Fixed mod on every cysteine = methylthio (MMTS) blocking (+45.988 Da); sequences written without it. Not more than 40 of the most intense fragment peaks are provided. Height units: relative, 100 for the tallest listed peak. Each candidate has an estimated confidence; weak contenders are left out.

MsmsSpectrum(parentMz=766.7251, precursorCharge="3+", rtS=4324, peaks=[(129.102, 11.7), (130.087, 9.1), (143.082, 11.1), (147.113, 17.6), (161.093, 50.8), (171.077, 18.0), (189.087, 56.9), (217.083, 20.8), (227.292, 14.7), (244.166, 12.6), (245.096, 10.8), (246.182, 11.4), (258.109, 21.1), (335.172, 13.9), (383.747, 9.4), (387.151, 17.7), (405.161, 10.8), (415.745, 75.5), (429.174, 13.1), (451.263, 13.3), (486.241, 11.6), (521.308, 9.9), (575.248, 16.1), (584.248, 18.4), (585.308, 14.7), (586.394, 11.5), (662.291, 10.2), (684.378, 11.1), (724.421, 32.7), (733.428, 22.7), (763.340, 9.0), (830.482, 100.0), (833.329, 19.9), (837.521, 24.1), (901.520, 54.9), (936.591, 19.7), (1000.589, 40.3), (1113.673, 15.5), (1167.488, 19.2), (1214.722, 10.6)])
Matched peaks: y_1 +K at 147.113, y_2 +V at 246.182, y_6 at 586.394, y_7 +M[+15.9949] at 733.428, y_8 +P at 830.482, y_8++ at 415.745, y_9 +A at 901.520, y_9++ at 451.263, y_10 +V at 1000.589, y_11 +I at 1113.673, y_12 +T at 1214.722, b_2 +TS at 189.087, b_4 +SE at 405.161, b_8 at 833.329, y_1-H2O at 129.102, y_1-NH3 at 130.087, y_8-CH4SO++ at 383.747, y_9-CH4SO at 837.521, y_10-CH4SO at 936.591, y_15-H2O++ at 724.421, b_2-H2O at 171.077, b_3-H2O at 258.109, b_4-H2O at 387.151, b_12-H2O at 1167.488, b_12-H2O++ at 584.248, a_2 at 161.093, int(SE) at 217.083, int(PM[+15.9949]) at 245.096, int(TSSH[+15.9949]) at 429.174, int(PM[+15.9949]AGL) at 486.241, int(PM[+15.9949]AGLV) at 585.308
Putative IDs:
  TSSETSSH[+15.9949]PPGTIVAPM[+15.9949]AGLVVK, 60%
  TSSETSSHPP[+15.9949]GTIVAPM[+15.9949]AGLVVK, 5%
Positional isomers that this scan does not fully resolve.
Precursor neutral mass: 2297.153 Da

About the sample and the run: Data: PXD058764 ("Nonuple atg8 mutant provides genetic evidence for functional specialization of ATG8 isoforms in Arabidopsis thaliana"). Species of origin: Arabidopsis thaliana. The sample: strain: Col-0; material: seedlings, 7-day-old; extract: streptavidin pull-down of biotinylated proteins, on-bead trypsin digest. enzyme=trypsin. The mass spectrometer used was Orbitrap Exploris 480, with HCD as the fragmentation method.